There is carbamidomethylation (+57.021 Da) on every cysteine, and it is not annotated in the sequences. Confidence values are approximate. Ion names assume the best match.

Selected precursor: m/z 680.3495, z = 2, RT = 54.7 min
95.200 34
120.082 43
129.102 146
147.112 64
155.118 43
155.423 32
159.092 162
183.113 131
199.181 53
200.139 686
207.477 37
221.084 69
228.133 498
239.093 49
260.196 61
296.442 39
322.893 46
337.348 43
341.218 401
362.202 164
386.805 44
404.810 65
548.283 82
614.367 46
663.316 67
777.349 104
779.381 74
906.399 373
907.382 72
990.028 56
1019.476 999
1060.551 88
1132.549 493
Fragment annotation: 147.112 y1 +K, 362.202 y3 +SQ, 548.283 y4 +W, 777.349 y6 +ND, 906.399 y7 +E, 1019.476 y8 +L, 1132.549 y9 +I, 228.133 b2 +NL, 341.218 b3 +I, 129.102 y1-H2O, 200.139 a2, 159.092 immonium W
Proposed peptides:
1. NLILENDWSQK (prob. 0.99)
Modifications: none
Formula: C60H94N16O20
Calculated mass: 1358.6830 Da
Precursor error: +1.0 ppm
Bond coverage: 7 of 10
Measured neutral mass: 1358.684 Da

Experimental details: The sample is from Paramecium tetraurelia. Cleavage enzyme: trypsin. Mass spectrometer: timsTOF Pro 2.